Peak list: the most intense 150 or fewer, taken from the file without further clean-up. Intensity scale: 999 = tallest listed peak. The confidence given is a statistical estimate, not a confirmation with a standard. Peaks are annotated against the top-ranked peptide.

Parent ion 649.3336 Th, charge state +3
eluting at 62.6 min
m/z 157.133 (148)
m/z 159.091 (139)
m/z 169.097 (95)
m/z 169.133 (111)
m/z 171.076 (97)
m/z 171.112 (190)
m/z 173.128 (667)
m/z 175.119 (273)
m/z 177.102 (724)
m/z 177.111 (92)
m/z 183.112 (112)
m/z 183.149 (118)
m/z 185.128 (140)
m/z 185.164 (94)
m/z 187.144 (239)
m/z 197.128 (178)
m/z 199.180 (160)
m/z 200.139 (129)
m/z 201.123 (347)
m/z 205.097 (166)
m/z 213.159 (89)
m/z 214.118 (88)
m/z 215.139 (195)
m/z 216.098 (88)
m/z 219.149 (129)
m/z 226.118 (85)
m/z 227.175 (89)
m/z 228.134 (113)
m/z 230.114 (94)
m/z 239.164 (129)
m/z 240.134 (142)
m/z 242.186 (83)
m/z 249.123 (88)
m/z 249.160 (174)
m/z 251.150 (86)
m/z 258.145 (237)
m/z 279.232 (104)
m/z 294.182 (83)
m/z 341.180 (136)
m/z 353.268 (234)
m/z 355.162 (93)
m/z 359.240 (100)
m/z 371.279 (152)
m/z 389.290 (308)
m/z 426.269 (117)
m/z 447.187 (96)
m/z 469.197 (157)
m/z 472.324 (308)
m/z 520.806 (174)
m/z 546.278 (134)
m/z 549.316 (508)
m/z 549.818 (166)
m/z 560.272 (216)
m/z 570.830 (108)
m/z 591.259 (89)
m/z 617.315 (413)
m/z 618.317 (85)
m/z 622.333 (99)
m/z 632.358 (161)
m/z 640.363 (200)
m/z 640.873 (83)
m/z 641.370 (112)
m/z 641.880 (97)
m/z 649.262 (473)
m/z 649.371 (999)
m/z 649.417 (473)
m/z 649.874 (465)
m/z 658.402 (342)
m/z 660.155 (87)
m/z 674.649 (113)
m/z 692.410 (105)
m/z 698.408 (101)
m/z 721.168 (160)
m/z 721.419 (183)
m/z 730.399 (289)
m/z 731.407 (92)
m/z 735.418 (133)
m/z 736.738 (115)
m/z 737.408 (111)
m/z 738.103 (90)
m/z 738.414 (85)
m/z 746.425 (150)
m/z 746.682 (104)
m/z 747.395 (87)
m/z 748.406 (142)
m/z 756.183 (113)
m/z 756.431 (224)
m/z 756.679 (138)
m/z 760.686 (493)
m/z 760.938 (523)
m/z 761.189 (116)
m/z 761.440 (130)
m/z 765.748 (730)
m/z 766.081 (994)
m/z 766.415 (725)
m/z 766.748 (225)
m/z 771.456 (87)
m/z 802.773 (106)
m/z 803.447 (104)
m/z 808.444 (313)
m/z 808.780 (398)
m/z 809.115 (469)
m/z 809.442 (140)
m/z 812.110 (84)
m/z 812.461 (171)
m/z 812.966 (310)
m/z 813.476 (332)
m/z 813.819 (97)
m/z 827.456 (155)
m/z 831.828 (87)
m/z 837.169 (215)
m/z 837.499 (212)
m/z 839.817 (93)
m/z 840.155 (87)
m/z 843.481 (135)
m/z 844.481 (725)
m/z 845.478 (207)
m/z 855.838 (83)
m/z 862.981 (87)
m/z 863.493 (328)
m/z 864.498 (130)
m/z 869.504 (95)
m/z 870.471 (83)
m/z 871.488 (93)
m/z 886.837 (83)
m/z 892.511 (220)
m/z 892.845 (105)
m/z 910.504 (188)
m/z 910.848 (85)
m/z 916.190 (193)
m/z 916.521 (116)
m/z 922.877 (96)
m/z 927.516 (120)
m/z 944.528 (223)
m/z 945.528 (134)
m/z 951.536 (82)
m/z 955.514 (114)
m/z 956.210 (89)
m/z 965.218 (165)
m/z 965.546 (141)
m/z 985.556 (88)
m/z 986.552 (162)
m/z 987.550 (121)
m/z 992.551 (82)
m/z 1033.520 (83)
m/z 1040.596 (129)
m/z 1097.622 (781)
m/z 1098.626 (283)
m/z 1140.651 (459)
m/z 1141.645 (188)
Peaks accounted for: 175.119 [y(1)]; 546.278 [y(4)]; 570.830 [y(10)(2+)]; 617.315 [y(5)]; 618.317 [y(5) M+1]; 730.399 [y(6)]; 731.407 [y(6) M+1]; 737.408 [y(13)(2+)]; 843.481 [y(7)]; 944.528 [y(8)]; 945.528 [y(8) M+1]; 1140.651 [y(10)]; 1141.645 [y(10) M+1]
Rank 1: MDPEGYIPVTLIASFHR (very likely)
Mods: none; Elemental formula: C89H136N22O25S; Share of listed intensity explained: 9%

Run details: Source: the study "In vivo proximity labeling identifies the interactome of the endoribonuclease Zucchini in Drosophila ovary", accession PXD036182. Sampled organism(s): Drosophila melanogaster. TurboID proximity labeling in Drosophila ovaries was used to map the proximal proteome of the piRNA biogenesis endoribonuclease Zucchini (Zuc). Biotinylated peptides from ovaries expressing Zuc-TurboID were compared with a control TurboID construct, here a nuclear export signal (NES) TurboID. Sample conditions: material: ovary; genotype: transgenic Zucchini-TurboID; treatment: bait: Zucchini-TurboID; extract: streptavidin-enriched biotinylated peptides. Protease: trypsin. Instrument: Orbitrap Eclipse, HCD.